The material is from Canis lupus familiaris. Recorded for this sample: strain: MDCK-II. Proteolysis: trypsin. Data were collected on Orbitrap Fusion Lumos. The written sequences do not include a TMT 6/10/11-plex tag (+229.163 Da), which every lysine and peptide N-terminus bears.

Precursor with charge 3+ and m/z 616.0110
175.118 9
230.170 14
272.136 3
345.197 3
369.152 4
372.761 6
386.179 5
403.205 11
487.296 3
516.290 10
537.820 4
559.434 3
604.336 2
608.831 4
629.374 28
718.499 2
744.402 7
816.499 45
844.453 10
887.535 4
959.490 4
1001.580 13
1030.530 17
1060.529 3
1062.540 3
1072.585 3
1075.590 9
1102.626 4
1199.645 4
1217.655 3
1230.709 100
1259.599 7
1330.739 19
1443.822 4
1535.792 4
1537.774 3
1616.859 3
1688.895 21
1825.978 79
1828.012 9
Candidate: KGGDANTDLIGGNR
Assignment confidence: 0.99
Modified residues: only the fixed ones
Calculated monoisotopic mass: 1845.0110 Da
Error: +0.1 ppm
Share of listed intensity explained: 44%
Stretches of unproven order: G2-D4, G11-N13
Assigned peaks:
175.118 9 y1
230.170 14 whole tag
272.136 3 y2-NH3
345.197 3 ?
369.152 4 ?
372.761 6 ?
386.179 5 y4-NH3
403.205 11 y4
487.296 3 ?
516.290 10 y5
537.820 4 ?
559.434 3 a1
604.336 2 ?
608.831 4 ?
629.374 28 y6
718.499 2 ?
744.402 7 y7
816.499 45 b4
844.453 10 ?
887.535 4 b5
959.490 4 y9
1001.580 13 b6
1030.530 17 y10
1060.529 3 ?
1062.540 3 ?
1072.585 3 ?
1075.590 9 ?
1102.626 4 b7
1199.645 4 b8-H2O
1217.655 3 b8
1230.709 100 ?
1259.599 7 y13
1330.739 19 b9
1443.822 4 b10
1535.792 4 ?
1537.774 3 ?
1616.859 3 ?
1688.895 21 ?
1825.978 79 ?
1828.012 9 ?